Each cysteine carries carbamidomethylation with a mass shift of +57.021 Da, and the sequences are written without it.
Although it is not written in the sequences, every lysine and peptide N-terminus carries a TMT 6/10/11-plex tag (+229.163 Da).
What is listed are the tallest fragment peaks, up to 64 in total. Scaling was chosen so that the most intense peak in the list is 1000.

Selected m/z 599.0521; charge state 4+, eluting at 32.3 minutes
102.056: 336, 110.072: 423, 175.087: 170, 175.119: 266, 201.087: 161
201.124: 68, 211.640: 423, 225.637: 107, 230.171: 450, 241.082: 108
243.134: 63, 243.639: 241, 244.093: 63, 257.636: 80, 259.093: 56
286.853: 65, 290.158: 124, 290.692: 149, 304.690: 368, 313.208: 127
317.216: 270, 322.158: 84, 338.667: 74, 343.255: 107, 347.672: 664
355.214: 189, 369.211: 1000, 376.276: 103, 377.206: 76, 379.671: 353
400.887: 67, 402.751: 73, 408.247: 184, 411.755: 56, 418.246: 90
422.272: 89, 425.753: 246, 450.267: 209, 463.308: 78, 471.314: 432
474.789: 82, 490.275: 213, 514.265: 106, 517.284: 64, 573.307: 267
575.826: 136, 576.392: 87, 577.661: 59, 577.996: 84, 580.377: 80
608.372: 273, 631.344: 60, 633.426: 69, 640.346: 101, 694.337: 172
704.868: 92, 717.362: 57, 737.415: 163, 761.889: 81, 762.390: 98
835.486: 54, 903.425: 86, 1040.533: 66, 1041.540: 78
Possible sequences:
- M[Oxidation]HEDINEEW[Oxidation]ISDKTR (probable, 90%)
Precursor mass error: +2.4 ppm | Intensity explained: 34% | Cleavages seen: 12 of 14 | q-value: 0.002 | Taxon: Mus musculus | Observed mass: 2392.179 Da | Order taken from the database: S11-D12, K13-T14
Interpreted peaks:
175.119	y1+
633.426	y3+
317.216	y3++
835.486	y5+
418.246	y5++
474.789	y6++
575.826	y7++
640.346	y8++
704.868	y9++
761.889	y10++
377.206	b1+
514.265	b2+
257.636	b2++
322.158	b3++
379.671	b4++
631.344	y8-H2O++
450.267	b2-CH4SO+
694.337	b4-CH4SO+
102.056	imm E
110.072	imm H
230.171	whole tag
762.390	y10++ 13C

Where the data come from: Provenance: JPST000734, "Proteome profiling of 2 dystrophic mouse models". Species of origin: Mus musculus. The digesting enzyme was trypsin. Fragmentation: HCD; instrument: Q Exactive.